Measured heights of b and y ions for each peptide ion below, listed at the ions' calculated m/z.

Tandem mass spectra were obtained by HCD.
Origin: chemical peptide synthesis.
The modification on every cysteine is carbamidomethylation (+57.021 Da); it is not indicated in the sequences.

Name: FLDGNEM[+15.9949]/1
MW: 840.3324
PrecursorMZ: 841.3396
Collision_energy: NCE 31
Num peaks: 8
166.053 73 y1
261.160 69 b2
295.096 100 y2
376.187 52 b3
409.139 31 y3
466.160 27 y4
581.187 23 y5
676.294 50 b6

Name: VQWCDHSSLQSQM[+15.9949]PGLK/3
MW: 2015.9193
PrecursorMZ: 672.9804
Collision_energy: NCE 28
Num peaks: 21
147.113 2 y1
228.134 41 b2
414.214 1 b3
414.271 24 y4
452.731 1 y8 2+
557.243 2 b9 2+
561.307 6 y5
621.272 1 b10 2+
664.835 6 y12 2+
689.365 4 y6
722.348 5 y13 2+
776.397 24 y7
802.364 14 y14 2+
895.403 100 y15 2+
904.456 12 y8
959.433 8 y16 2+
1000.394 2 b8
1017.540 2 y9
1104.572 4 y10
1113.478 2 b9
1191.604 4 y11

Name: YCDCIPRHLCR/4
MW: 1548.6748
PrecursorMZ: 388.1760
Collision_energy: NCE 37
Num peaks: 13
175.119 32 y1
280.154 3 y6 3+
293.150 5 y4 2+
324.101 5 b2
335.150 12 y2
371.200 5 y5 2+
419.727 100 y6 2+
439.128 5 b3
448.234 15 y3
476.269 17 y7 2+
556.284 29 y8 2+
585.293 27 y4
613.798 17 y9 2+

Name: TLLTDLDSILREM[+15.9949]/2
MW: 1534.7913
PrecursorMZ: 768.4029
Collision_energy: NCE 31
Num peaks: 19
166.053 4 y1
215.139 100 b2
295.096 4 y2
328.223 19 b3
429.271 7 b4
451.197 21 y3
544.298 6 b5
564.281 19 y4
657.382 2 b6
661.337 2 y11 2+
677.365 7 y5
764.397 18 y6
772.409 1 b7
879.424 24 y7
992.508 11 y8
1107.535 17 y9
1208.583 28 y10
1241.710 2 b11
1321.667 12 y11

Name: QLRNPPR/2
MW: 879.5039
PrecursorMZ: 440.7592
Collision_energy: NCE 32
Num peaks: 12
175.119 96 y1
242.150 4 b2
272.172 19 y2
305.177 8 b5 2+
320.188 8 y5 2+
369.224 100 y3
376.730 12 y6 2+
398.251 19 b3
483.267 50 y4
512.294 65 b4
609.347 8 b5
706.399 15 b6

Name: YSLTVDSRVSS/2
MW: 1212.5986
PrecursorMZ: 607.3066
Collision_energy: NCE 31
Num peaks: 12
251.103 32 b2
364.187 3 b3
425.717 2 y8 2+
448.251 6 y4
465.234 8 b4
482.259 2 y9 2+
535.283 39 y5
650.310 84 y6
749.379 69 y7
850.427 100 y8
963.511 38 y9
1050.543 22 y10

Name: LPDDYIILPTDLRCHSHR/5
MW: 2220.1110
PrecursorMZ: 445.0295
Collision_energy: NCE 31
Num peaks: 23
175.119 26 y1
200.109 2 y3 2+
211.144 5 b2
312.178 4 y2
322.500 4 y7 3+
326.171 2 b3
394.525 2 y9 3+
399.210 6 y3
426.704 5 y6 2+
426.876 73 y10 3+
441.198 21 b4
464.570 3 y11 3+
483.246 79 y7 2+
536.269 4 y4
540.759 28 y8 2+
591.283 72 y9 2+
594.314 2 y14 3+
604.261 41 b5
639.810 100 y10 2+
696.352 6 y11 2+
717.345 19 b6
752.894 1 y12 2+
830.429 3 b7

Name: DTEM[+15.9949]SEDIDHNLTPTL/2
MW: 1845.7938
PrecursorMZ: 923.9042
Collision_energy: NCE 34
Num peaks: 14
132.102 3 y1
217.082 7 b2
233.150 44 y2
330.202 100 y3
346.124 12 b3
431.250 10 y4
493.160 6 b4
580.192 2 b5
709.234 2 b6
795.436 2 y7
824.261 3 b7
1189.431 4 b10
1303.474 6 b11
1416.558 3 b12